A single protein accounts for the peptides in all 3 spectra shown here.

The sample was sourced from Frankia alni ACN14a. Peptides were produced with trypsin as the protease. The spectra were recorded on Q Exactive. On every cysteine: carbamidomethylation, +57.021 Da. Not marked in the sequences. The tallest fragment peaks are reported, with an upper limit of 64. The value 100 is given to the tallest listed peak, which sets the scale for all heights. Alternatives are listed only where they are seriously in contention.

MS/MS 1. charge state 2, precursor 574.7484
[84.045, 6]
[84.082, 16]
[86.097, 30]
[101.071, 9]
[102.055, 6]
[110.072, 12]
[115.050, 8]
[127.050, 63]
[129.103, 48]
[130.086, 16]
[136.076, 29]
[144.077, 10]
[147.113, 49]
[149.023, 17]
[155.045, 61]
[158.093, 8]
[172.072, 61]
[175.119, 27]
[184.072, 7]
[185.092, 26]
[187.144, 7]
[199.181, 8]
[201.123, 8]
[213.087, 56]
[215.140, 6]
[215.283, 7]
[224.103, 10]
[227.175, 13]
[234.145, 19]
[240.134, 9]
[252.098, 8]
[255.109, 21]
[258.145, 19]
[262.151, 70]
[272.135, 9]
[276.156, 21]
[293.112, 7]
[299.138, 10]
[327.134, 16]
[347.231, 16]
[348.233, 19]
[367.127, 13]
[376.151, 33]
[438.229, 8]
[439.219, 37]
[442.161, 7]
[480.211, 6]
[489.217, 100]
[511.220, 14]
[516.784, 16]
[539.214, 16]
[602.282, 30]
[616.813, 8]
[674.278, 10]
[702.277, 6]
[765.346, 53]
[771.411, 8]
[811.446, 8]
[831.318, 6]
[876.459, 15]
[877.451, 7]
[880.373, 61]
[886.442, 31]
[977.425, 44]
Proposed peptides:
* GNPDYYYEK (confidence 99%)
Annotated peaks:
[84.045, 6] = immonium E-H2O
[84.082, 16] = immonium K-NH3
[86.097, 30] = ?
[101.071, 9] = ?
[102.055, 6] = immonium E
[110.072, 12] = ?
[115.050, 8] = ?
[127.050, 63] = ?
[129.103, 48] = y1-H2O
[130.086, 16] = y1-NH3
[136.076, 29] = immonium Y
[144.077, 10] = a2
[147.113, 49] = y1
[149.023, 17] = ?
[155.045, 61] = b2-NH3
[158.093, 8] = ?
[172.072, 61] = b2
[175.119, 27] = ?
[184.072, 7] = ?
[185.092, 26] = int. PD-CO
[187.144, 7] = ?
[199.181, 8] = ?
[201.123, 8] = ?
[213.087, 56] = int. PD
[215.140, 6] = ?
[215.283, 7] = ?
[224.103, 10] = ?
[227.175, 13] = ?
[234.145, 19] = ?
[240.134, 9] = ?
[252.098, 8] = b3-NH3
[255.109, 21] = ?
[258.145, 19] = y2-H2O
[262.151, 70] = ?
[272.135, 9] = ?
[276.156, 21] = y2
[293.112, 7] = int. YE
[299.138, 10] = int. YY-CO
[327.134, 16] = int. YY
[347.231, 16] = ?
[348.233, 19] = ?
[367.127, 13] = b4-NH3
[376.151, 33] = int. PDY
[438.229, 8] = ?
[439.219, 37] = y3
[442.161, 7] = int. DYY
[480.211, 6] = y7-H2O²⁺
[489.217, 100] = y7²⁺
[511.220, 14] = ?
[516.784, 16] = ?
[539.214, 16] = int. PDYY
[602.282, 30] = y4
[616.813, 8] = ?
[674.278, 10] = ?
[702.277, 6] = int. PDYYY
[765.346, 53] = y5
[771.411, 8] = ?
[811.446, 8] = ?
[831.318, 6] = int. PDYYYE
[876.459, 15] = ?
[877.451, 7] = ?
[880.373, 61] = y6
[886.442, 31] = ?
[977.425, 44] = y7

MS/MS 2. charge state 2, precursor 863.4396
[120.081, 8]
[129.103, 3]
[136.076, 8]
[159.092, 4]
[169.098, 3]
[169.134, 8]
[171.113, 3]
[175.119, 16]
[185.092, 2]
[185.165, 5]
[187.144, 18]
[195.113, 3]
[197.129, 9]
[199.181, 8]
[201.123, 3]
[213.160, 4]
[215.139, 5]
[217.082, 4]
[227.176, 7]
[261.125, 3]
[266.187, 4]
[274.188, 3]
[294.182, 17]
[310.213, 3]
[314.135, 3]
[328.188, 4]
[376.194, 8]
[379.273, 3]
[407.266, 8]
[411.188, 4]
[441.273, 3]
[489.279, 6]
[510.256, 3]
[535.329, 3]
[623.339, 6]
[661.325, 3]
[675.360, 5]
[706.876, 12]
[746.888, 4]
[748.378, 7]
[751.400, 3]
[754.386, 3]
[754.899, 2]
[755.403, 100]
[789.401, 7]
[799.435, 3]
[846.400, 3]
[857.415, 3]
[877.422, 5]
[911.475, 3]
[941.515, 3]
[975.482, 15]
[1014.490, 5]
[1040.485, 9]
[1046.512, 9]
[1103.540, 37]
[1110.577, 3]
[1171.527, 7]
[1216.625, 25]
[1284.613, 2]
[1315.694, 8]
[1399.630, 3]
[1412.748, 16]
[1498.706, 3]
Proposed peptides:
* TDPPVLGAWNWISNR (confidence 99%)
Annotated peaks:
[120.081, 8] = ?
[129.103, 3] = ?
[136.076, 8] = ?
[159.092, 4] = immonium W
[169.098, 3] = ?
[169.134, 8] = int. PV-CO
[171.113, 3] = int. LG
[175.119, 16] = y1
[185.092, 2] = ?
[185.165, 5] = int. VL-CO
[187.144, 18] = ?
[195.113, 3] = int. PP
[197.129, 9] = int. PV
[199.181, 8] = ?
[201.123, 3] = int. IS
[213.160, 4] = int. VL
[215.139, 5] = ?
[217.082, 4] = b2
[227.176, 7] = ?
[261.125, 3] = ?
[266.187, 4] = ?
[274.188, 3] = ?
[294.182, 17] = int. PPV
[310.213, 3] = int. PVL
[314.135, 3] = b3
[328.188, 4] = ?
[376.194, 8] = y3
[379.273, 3] = ?
[407.266, 8] = int. PPVL
[411.188, 4] = b4
[441.273, 3] = ?
[489.279, 6] = y4
[510.256, 3] = b5
[535.329, 3] = int. PPVLGA
[623.339, 6] = b6
[661.325, 3] = ?
[675.360, 5] = y5
[706.876, 12] = y12²⁺
[746.888, 4] = y13-NH3²⁺
[748.378, 7] = ?
[751.400, 3] = b8
[754.386, 3] = ?
[754.899, 2] = ?
[755.403, 100] = y13²⁺
[789.401, 7] = y6
[799.435, 3] = ?
[846.400, 3] = ?
[857.415, 3] = ?
[877.422, 5] = ?
[911.475, 3] = ?
[941.515, 3] = ?
[975.482, 15] = y7
[1014.490, 5] = ?
[1040.485, 9] = ?
[1046.512, 9] = y8
[1103.540, 37] = y9
[1110.577, 3] = ?
[1171.527, 7] = ?
[1216.625, 25] = y10
[1284.613, 2] = ?
[1315.694, 8] = y11
[1399.630, 3] = ?
[1412.748, 16] = y12
[1498.706, 3] = ?

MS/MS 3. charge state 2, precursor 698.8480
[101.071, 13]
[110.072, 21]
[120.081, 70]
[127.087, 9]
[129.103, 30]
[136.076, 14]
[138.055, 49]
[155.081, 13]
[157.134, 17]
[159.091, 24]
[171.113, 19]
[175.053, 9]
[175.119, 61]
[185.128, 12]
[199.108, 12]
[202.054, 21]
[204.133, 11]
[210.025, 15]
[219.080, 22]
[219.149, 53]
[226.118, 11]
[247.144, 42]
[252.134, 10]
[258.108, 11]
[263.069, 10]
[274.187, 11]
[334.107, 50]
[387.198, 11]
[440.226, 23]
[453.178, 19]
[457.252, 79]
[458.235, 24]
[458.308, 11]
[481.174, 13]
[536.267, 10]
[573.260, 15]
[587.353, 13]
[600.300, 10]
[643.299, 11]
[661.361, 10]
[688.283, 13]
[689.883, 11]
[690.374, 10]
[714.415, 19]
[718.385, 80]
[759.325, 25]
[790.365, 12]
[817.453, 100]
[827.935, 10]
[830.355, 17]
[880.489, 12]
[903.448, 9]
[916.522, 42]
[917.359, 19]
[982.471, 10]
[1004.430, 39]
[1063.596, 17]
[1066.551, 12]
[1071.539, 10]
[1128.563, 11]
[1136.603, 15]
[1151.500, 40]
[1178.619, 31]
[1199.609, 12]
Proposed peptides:
* AM[+15.9949]DFVVGSAQISR (confidence 99%)
Annotated peaks:
[101.071, 13] = immonium Q
[110.072, 21] = ?
[120.081, 70] = immonium F
[127.087, 9] = ?
[129.103, 30] = ?
[136.076, 14] = ?
[138.055, 49] = ?
[155.081, 13] = b2-CH4SO
[157.134, 17] = ?
[159.091, 24] = ?
[171.113, 19] = ?
[175.053, 9] = ?
[175.119, 61] = y1
[185.128, 12] = ?
[199.108, 12] = ?
[202.054, 21] = ?
[204.133, 11] = ?
[210.025, 15] = ?
[219.080, 22] = b2
[219.149, 53] = ?
[226.118, 11] = ?
[247.144, 42] = ?
[252.134, 10] = ?
[258.108, 11] = ?
[263.069, 10] = ?
[274.187, 11] = ?
[334.107, 50] = b3
[387.198, 11] = ?
[440.226, 23] = ?
[453.178, 19] = a4
[457.252, 79] = ?
[458.235, 24] = ?
[458.308, 11] = ?
[481.174, 13] = b4
[536.267, 10] = ?
[573.260, 15] = ?
[587.353, 13] = ?
[600.300, 10] = ?
[643.299, 11] = ?
[661.361, 10] = y6
[688.283, 13] = ?
[689.883, 11] = ?
[690.374, 10] = ?
[714.415, 19] = ?
[718.385, 80] = y7
[759.325, 25] = ?
[790.365, 12] = ?
[817.453, 100] = y8
[827.935, 10] = ?
[830.355, 17] = ?
[880.489, 12] = ?
[903.448, 9] = ?
[916.522, 42] = y9
[917.359, 19] = ?
[982.471, 10] = ?
[1004.430, 39] = ?
[1063.596, 17] = y10
[1066.551, 12] = ?
[1071.539, 10] = ?
[1128.563, 11] = ?
[1136.603, 15] = ?
[1151.500, 40] = ?
[1178.619, 31] = y11
[1199.609, 12] = ?
Likely also present: VFFSSAADDAPDR [z=2] - b2 247.144, y3 387.198, y4 458.235, y5 573.260, y7 759.325, y10 1004.430, y11 1151.500

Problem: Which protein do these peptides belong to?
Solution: Lipoprotein (FRAAL4507, Q0RH84).

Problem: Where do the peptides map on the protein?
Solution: TDPPVLGAWNWISNR (140-154), AMDFVVGSAQISR (192-204), GNPDYYYEK (261-269).

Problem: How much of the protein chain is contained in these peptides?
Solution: 10%, that is 37 of 387 residues.